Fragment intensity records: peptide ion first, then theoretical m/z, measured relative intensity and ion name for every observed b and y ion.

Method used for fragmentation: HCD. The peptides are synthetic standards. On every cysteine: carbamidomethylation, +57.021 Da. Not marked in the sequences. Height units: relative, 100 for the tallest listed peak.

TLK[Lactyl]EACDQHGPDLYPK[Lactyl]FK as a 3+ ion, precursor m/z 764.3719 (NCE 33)
147.11 [18] <y1>
215.14 [16] <b2>
294.18 [21] <y2>
415.26 [20] <b3>
494.30 [8] <y3>
544.30 [2] <b4>
591.35 [100] <y4>
637.33 [10] <y10 2+>
701.36 [3] <y11 2+>
754.41 [15] <y5>
758.88 [5] <y12 2+>
867.50 [12] <y6>
982.52 [2] <y7>
1079.58 [18] <y8>
1136.60 [46] <y9>
1273.66 [13] <y10>
1516.74 [2] <y12>

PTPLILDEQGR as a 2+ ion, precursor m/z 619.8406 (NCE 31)
175.12 [38] <y1>
199.11 [42] <b2>
232.14 [8] <y2>
296.16 [2] <b3>
360.20 [9] <y3>
409.24 [4] <b4>
472.26 [12] <y8 2+>
489.24 [19] <y4>
520.79 [64] <y9 2+>
522.33 [4] <b5>
571.31 [14] <y10 2+>
604.27 [45] <y5>
717.35 [100] <y6>
830.44 [69] <y7>
943.52 [17] <y8>
1040.57 [76] <y9>
1141.62 [7] <y10>

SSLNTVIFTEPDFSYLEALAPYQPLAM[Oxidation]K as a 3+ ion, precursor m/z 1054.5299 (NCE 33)
147.11 [18] <y1>
288.16 [9] <b3>
294.15 [13] <y2>
365.19 [13] <y3>
402.20 [8] <b4>
482.25 [10] <y8 2+>
503.25 [8] <b5>
575.32 [90] <y5>
602.31 [20] <b6>
703.38 [6] <y6>
715.40 [13] <b7>
866.44 [5] <y7>
963.50 [100] <y8>
963.51 [100] <b9>
1034.53 [45] <y9>
1147.62 [10] <y10>
1218.66 [8] <y11>
1347.70 [8] <y12>
1451.71 [6] <b13>

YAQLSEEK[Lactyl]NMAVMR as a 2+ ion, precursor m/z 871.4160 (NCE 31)
175.12 [100] <y1>
235.11 [7] <b2>
306.16 [1] <y2>
363.17 [21] <b3>
461.24 [5] <y7 2+>
476.25 [13] <b4>
563.28 [5] <b5>
692.33 [15] <b6>
721.35 [18] <y6>
784.36 [11] <b13 2+>
821.37 [15] <b7>
921.46 [9] <y7>
1021.48 [1] <b8>
1050.51 [5] <y8>
1179.55 [8] <y9>

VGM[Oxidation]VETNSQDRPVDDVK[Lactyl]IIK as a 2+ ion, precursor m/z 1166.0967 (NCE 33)
147.11 [63] <y1>
157.10 [8] <b2>
260.20 [100] <y2>
304.13 [73] <b3>
373.28 [48] <y3>
403.20 [16] <b4>
573.40 [47] <y4>
672.47 [37] <y5>
787.49 [38] <y6>
830.37 [19] <b15 2+>
849.95 [7] <y14 2+>
879.90 [9] <b16 2+>
979.96 [14] <b17 2+>
1098.64 [17] <y9>
1233.55 [13] <b11>
1254.74 [42] <y10>
1429.67 [18] <b13>
1659.73 [22] <b15>
1758.80 [19] <b16>
1799.95 [10] <y15>

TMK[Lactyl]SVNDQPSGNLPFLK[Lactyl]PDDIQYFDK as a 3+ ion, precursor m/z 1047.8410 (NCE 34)
147.11 [14] <y1>
233.10 [4] <b2>
262.14 [12] <y2>
409.21 [10] <y3>
433.21 [18] <b3>
520.24 [5] <b4>
572.27 [19] <y4>
700.33 [12] <y5>
813.41 [11] <y6>
848.38 [5] <b7>
928.44 [12] <y7>
976.44 [6] <b8>
1140.52 [100] <y9>
1340.64 [28] <y10>
1444.67 [6] <b13>
1453.72 [7] <y11>
1697.84 [19] <y13>

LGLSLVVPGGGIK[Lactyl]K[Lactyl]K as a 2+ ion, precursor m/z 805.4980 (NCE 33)
147.11 [3] <y1>
171.11 [2] <b2>
284.20 [3] <b3>
347.23 [4] <y2>
371.23 [10] <b4>
464.78 [2] <y8 2+>
484.31 [5] <b5>
547.34 [10] <y3>
583.38 [5] <b6>
660.43 [2] <y4>
682.45 [1] <b7>
717.45 [1] <y5>
774.47 [4] <y6>
831.49 [6] <y7>
928.55 [100] <y8>
1027.61 [28] <y9>
1126.68 [10] <y10>
1239.77 [4] <y11>
1326.80 [2] <y12>

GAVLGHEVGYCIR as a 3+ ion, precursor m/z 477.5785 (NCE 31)
129.07 [69] <b2>
175.12 [70] <y1>
228.13 [72] <b3>
288.20 [39] <y2>
306.15 [3] <y4 2+>
384.20 [5] <y6 2+>
448.23 [30] <y3>
492.25 [2] <b10 2+>
517.25 [58] <y8 2+>
545.76 [62] <y9 2+>
602.30 [75] <y10 2+>
611.30 [21] <y4>
651.83 [54] <y11 2+>
664.34 [10] <b7>
668.32 [92] <y5>
763.41 [4] <b8>
767.39 [100] <y6>
820.43 [8] <b9>
896.43 [58] <y7>
983.49 [1] <b10>
1090.51 [8] <y9>

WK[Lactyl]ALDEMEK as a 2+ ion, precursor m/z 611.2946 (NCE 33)
147.11 [14] <y1>
276.16 [10] <y2>
387.20 [18] <b2>
407.20 [13] <y3>
408.20 [2] <b6 2+>
458.24 [8] <b3>
536.24 [15] <y4>
651.27 [14] <y5>
686.35 [1] <b5>
764.35 [23] <y6>
815.39 [2] <b6>
835.39 [100] <y7>
946.43 [1] <b7>
1035.50 [39] <y8>

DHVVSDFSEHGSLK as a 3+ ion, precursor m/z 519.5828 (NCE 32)
127.05 [1] <b2 2+>
147.11 [41] <y1>
202.63 [1] <y4 2+>
226.12 [1] <b4 2+>
253.09 [6] <b2>
260.20 [1] <y2>
269.63 [1] <b5 2+>
271.16 [1] <y5 2+>
335.68 [1] <y6 2+>
347.23 [100] <y3>
404.25 [1] <y4>
451.23 [1] <b4>
452.73 [1] <y8 2+>
510.24 [1] <y9 2+>
538.26 [1] <b5>
541.31 [1] <y5>
553.76 [1] <y10 2+>
603.29 [1] <y11 2+>
605.76 [1] <b11 2+>
649.28 [1] <b12 2+>
652.83 [1] <y12 2+>
653.29 [1] <b6>
670.35 [1] <y6>
721.36 [1] <y13 2+>
757.38 [1] <y7>
904.45 [1] <y8>
1016.43 [1] <b9>
1019.48 [1] <y9>
1106.51 [1] <y10>